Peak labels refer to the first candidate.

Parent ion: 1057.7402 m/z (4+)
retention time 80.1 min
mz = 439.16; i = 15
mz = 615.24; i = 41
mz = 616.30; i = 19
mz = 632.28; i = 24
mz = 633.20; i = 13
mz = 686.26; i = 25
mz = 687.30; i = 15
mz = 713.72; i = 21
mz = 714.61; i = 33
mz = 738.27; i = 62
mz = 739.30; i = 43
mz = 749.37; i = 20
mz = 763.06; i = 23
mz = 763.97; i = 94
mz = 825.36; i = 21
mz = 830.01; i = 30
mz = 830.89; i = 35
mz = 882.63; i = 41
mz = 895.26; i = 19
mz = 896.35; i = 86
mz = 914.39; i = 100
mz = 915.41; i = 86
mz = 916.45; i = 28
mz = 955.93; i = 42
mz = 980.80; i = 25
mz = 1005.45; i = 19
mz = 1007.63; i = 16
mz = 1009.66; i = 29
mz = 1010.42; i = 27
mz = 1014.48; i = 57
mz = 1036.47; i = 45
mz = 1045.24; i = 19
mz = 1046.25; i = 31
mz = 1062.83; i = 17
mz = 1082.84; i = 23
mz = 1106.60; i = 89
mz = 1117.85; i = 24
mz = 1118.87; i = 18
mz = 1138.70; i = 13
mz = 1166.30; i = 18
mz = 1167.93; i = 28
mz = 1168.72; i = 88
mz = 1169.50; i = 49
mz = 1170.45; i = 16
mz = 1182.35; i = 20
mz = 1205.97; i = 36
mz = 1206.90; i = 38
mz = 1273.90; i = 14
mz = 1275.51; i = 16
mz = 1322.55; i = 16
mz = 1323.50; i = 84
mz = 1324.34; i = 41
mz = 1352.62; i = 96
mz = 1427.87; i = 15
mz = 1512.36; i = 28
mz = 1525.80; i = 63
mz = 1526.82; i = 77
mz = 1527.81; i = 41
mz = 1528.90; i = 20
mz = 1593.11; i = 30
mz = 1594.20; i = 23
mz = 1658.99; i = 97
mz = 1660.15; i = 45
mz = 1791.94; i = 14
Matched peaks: 615.24 is y6, 686.26 is y7, 914.39 is y9, 1045.24 is y10, 1323.50 is y12, 1352.62 is y26²⁺, 1166.30 is b8, 632.28 is b9²⁺, 713.72 is b10²⁺, 1525.80 is b11, 955.93 is b14²⁺, 1117.85 is b18²⁺, 1167.93 is b19²⁺, 1322.55 is b22²⁺, 616.30 is y6 iso1, 1324.34 is y12 iso1
Rank 1: (tmt)-AFDEDEDDPYVPMRPGVATPLVSSSDYMPMAPQNVSA
Certainty: 0.90
PTMs: a TMT 6/10/11-plex tag on the N-terminus | Chemical formula: C181[13C]4H280N43[15N]O63S3 | Monoisotopic mass: 4226.9326 Da | Mass error: -0.2 ppm | Intensity explained: 28% | Protein match: Insulin receptor substrate 4 (IRS4, O14654) | Residues: 691-727 | Measured neutral mass: 4226.932 Da

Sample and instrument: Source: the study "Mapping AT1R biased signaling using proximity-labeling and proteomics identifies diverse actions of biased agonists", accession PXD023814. Sample: Homo sapiens. Doxycycline-induced AT1R-APEX cells, biotin-phenol/H2O2 labeling, TCA precipitation, streptavidin enrichment, LysC/trypsin on-bead digestion, SL-TMT labeling and pooling, Sep-Pak C18; Orbitrap Fusion / Fusion Lumos LC-MS/MS. Proteolytic enzyme: trypsin. How were the ions fragmented? By CID. Fragment tolerance: 0.5 m/z.